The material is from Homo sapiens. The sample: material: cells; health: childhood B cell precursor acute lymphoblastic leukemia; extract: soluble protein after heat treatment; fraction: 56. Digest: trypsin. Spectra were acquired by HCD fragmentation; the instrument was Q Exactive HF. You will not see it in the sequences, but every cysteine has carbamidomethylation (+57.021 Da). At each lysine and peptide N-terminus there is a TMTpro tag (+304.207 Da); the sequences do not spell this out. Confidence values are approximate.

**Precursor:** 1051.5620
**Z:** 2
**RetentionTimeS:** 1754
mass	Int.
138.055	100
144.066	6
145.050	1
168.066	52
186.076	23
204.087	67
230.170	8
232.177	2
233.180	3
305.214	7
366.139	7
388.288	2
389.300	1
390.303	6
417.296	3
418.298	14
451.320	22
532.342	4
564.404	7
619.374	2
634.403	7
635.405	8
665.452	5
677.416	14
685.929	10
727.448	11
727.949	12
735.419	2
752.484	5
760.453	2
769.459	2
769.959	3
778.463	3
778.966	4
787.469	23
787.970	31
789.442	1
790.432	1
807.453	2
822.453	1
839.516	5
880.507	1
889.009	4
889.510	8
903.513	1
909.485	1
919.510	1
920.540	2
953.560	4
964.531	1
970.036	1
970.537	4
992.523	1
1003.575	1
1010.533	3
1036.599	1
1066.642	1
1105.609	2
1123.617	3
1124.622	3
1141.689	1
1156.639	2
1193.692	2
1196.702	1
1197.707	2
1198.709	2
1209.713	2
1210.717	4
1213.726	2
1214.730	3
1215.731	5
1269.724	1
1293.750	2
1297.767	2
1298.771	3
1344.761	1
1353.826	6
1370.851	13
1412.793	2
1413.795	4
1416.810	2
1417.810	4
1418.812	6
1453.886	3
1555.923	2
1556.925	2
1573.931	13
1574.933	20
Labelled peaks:
mz,ion
451.32,y1
564.40,y2
665.45,y3
752.48,y4
839.52,y5
953.56,y6
418.30,b1
532.34,b2
619.37,b3
807.45,b5
920.54,b6
789.44,b5-18
790.43,b5-17
903.51,b6-17
390.30,a1
138.06,oxonium HexNAc fragment
144.07,oxonium HexNAc fragment
168.07,oxonium HexNAc-2H2O
186.08,oxonium HexNAc-H2O
204.09,oxonium HexNAc
366.14,oxonium HexHexNAc
685.93,Y0(2+)
787.47,Y1(2+)
889.01,Y2(2+)
970.04,Y3(2+)
1370.85,Y0
1573.93,Y1
305.21,intact tag
787.97,Y1(2+) M+1
889.51,Y2(2+) M+1
970.54,Y3(2+) M+1
1574.93,Y1 M+1
Interpretation: LN(HexNAc2Hex2)SSTIK picked at isotope +1 (probable)
Modifications: an N-glycan of composition HexNAc2Hex2 on N2; Formula: C76[13C]14H155N13[15N]4O38; Monoisotopic mass: 2100.1070 Da; Species: Homo sapiens; Neutral mass: 2101.109 Da (M+1 peak)